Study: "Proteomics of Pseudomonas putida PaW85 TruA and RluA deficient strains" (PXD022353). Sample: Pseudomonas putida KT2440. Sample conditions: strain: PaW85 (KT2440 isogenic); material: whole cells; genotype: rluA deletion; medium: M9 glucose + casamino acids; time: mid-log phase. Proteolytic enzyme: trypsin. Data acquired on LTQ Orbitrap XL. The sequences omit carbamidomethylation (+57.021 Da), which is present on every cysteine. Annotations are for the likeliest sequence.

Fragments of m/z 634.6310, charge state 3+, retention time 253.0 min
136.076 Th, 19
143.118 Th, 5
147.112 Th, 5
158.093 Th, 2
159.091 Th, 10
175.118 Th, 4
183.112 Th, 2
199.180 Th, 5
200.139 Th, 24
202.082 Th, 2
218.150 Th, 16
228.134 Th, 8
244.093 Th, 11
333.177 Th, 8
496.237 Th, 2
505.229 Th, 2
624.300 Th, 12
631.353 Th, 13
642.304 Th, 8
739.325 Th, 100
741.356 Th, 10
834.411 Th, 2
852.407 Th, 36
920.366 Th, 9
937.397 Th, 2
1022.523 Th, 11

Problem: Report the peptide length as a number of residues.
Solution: It has 17 residues.

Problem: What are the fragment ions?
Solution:
* 147.11 = y1
* 218.15 = y2
* 333.18 = y3
* 496.24 = y4
* 624.30 = y6
* 739.33 = y7
* 852.41 = y8
* 1022.52 = y10
* 228.13 = b2
* 937.40 = b8
* 834.41 = y8-H2O
* 642.30 = y12-NH3++
* 920.37 = b8-NH3
* 200.14 = a2
* 244.09 = internal NE
* 136.08 = immonium Y

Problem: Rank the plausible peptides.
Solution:
- NLMNEFMGLIDGAYDAK [0.99]

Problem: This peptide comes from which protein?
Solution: Homogentisate 1,2-dioxygenase (hmgA, A0AAD0L4H9), residues 333 to 349.

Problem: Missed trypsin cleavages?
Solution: None present.

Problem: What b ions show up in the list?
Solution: b2 and b8.